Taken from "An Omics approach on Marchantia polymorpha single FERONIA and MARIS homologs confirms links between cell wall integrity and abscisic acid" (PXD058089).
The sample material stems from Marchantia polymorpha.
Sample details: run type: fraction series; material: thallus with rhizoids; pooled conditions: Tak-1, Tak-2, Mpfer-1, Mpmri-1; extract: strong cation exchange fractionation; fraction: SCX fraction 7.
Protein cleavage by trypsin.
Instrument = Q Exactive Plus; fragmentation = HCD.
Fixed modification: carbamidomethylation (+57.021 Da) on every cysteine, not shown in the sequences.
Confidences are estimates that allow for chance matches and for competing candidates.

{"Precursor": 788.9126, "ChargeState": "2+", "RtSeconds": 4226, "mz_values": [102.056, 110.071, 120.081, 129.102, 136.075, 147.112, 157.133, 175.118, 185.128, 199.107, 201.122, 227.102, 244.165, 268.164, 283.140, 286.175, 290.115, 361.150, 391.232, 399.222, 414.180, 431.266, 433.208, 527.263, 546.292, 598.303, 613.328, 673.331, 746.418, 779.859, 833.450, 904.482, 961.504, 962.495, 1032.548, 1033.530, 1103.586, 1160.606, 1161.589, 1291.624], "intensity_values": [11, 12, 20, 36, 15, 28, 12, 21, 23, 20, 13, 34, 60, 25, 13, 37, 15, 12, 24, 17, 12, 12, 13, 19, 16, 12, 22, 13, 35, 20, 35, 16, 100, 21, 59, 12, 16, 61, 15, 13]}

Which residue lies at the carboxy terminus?
Lysine [K].

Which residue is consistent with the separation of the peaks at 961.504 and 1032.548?
The two peaks differ by 71.044; this matches alanine (A), residue mass 71.037.

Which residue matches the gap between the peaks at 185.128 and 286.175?
Spacing 101.047 -> threonine (T), residue mass 101.048.

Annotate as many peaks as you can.
147.112 y1+
431.266 y5+
746.418 y8+
833.450 y9+
904.482 y10+
961.504 y11+
1032.548 y12+
1103.586 y13+
1160.606 y14+
1291.624 y15+
185.128 b2+
286.175 b3+
673.331 b8+
129.102 y1-H2O+
201.122 y2-NH3+
268.164 b3-H2O+
527.263 b6-H2O+
598.303 b7-H2O+
157.133 a2+
290.115 internal TMG
361.150 internal ATMG
120.081 F immonium

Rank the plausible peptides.
IATMGAAGASPFAAAAAK
Confidence in the match: 0.99

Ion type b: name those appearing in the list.
b2, b3 and b8.

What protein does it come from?
G domain-containing protein (AXG93_625s1030, A0A176VCC6), residues 454 to 471 (not unique: other genes encoding it, 1).